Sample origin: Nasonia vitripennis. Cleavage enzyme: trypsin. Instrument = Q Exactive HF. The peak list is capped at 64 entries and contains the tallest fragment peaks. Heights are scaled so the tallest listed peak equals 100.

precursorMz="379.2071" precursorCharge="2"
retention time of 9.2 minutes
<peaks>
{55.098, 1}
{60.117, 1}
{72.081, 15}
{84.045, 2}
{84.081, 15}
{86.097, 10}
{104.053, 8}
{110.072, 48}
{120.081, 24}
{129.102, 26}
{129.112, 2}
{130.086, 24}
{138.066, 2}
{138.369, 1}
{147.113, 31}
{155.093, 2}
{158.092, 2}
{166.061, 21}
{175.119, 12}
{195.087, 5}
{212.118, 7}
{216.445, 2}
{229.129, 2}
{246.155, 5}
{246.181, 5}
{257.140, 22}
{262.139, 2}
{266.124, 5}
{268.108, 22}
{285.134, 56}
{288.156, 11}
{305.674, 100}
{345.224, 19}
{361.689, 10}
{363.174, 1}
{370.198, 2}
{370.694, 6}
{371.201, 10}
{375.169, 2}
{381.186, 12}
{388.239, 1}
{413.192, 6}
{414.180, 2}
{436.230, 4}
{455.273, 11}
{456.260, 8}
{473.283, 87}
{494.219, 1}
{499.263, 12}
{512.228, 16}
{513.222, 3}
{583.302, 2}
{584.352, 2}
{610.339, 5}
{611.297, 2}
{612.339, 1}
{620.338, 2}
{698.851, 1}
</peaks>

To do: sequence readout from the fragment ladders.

A neutral mass of 756.400 Da follows from the precursor at m/z 379.2071 with charge 2+.

y ions in order from the C-terminus, measured from water plus a proton (19.018):
y1 147.113: +128.095 = K
y2 246.181: +99.068 = V
y ion 620.338: +374.157 = an open gap
Gap from the last y ion to MH+: 137.07 = H

Starting from a proton (1.007), the b series reads from the N-terminus:
b2 195.087: +194.080 = perhaps G + H (order unknown)
b ion 381.186: +186.099 = perhaps W, or S + V (order unknown)
b ion 512.228: +131.042 = M
b ion 611.297: +99.069 = V
End of the b ladder to MH+ - H2O: 128.10 = K

From b 195.087, y 620.338 and the neutral mass: 57.01 = G

From these steps alone: HG<gap 186.099>MVK.

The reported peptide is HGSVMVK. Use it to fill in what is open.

186.099 Da is SV, whose residues add up to 186.100.
Total: 756.395 Da calculated, 756.400 Da from the precursor.

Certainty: fairly high
Fragment assignments: 72.081 imm. V, 84.081 imm. K-NH3, 104.053 imm. M, 110.072 imm. H, 129.102 y1-H2O+, 130.086 y1-NH3+, 147.113 y1+, 195.087 b2+, 246.181 y2+, 363.174 b4-H2O+, 370.198 p-H2O++, 370.694 p-NH3++, 375.169 internal GSVM, 381.186 b4+, 494.219 b5-H2O+, 512.228 b5+, 583.302 a6+, 611.297 b6+, 620.338 y6+